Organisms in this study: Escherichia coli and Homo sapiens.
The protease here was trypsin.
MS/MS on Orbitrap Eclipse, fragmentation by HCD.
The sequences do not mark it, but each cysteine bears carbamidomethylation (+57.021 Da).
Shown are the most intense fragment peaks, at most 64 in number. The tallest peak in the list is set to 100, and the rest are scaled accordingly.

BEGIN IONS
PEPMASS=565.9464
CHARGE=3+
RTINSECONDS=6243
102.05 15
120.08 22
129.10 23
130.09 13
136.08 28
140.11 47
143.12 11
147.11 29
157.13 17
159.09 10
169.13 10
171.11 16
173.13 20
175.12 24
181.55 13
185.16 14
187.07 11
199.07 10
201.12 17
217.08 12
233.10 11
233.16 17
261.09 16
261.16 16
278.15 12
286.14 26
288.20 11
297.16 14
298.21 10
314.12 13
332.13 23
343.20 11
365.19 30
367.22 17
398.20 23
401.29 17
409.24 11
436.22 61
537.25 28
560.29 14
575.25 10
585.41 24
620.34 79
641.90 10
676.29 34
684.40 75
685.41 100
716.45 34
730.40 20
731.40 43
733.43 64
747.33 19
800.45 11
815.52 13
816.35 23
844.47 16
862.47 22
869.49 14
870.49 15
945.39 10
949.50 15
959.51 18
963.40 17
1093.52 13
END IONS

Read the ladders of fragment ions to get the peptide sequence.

The precursor at m/z 565.9464, charge 3+, has a neutral mass of 1694.817 Da.

y series, read from the C-terminus, beginning at water plus a proton (19.018):
y1 147.11: +128.09 = K
y2 278.15: +131.04 = M
y3 365.19: +87.04 = S
y4 436.22: +71.03 = A
y ion 620.34: +184.12 = a gap that may be A + L/I (this step gives no order)
y ion 733.43: +113.09 = L/I
y ion 862.47: +129.04 = E
y ion 949.50: +87.03 = S
Subtracting the last y ion from MH+: 746.32 = a gap (residues unknown)

b-ion ladder, read starting at the N-terminus, from a single proton (1.007):
b ion 398.20: +397.19 = a gap (residues unknown)
b ion 676.29: +278.09 = a gap that may be D + Y, or F + M, or M + M(+15.99) (this step gives no order)
b ion 747.33: +71.04 = A
b ion 963.40: +216.07 = a gap that may be D + T, or E + S (this step gives no order)

The steps fix <gap 397.19><gap 278.09>ASEL<gap 184.12>ASMK, where a mass stands for residues that they leave open. Mass does not tell L from I, so L stands for either.

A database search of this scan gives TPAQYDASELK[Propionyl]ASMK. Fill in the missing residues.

- TPAQ: calculated 397.196, observed 397.19
- YD: calculated 278.090, observed 278.09
- K[Propionyl]: calculated 184.121, observed 184.12
Whole peptide: calculated 1694.819 Da, measured 1694.817.

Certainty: 90%
Ion assignments: 102.05 is E immonium | 129.10 is y(1)-H2O+ | 130.09 is y(1)-NH3+ | 136.08 is Y immonium | 147.11 is y(1)+ | 171.11 is a(2)+ | 278.15 is y(2)+ | 297.16 is internal-PAQ | 365.19 is y(3)+ | 367.22 is y(6)++ | 398.20 is b(4)+ | 436.22 is y(4)+ | 575.25 is internal-PAQYD | 620.34 is y(5)+ | 676.29 is b(6)+ | 733.43 is y(6)+ | 747.33 is b(7)+ | 816.35 is b(8)-H2O+ | 862.47 is y(7)+ | 945.39 is b(9)-H2O+ | 949.50 is y(8)+ | 963.40 is b(9)+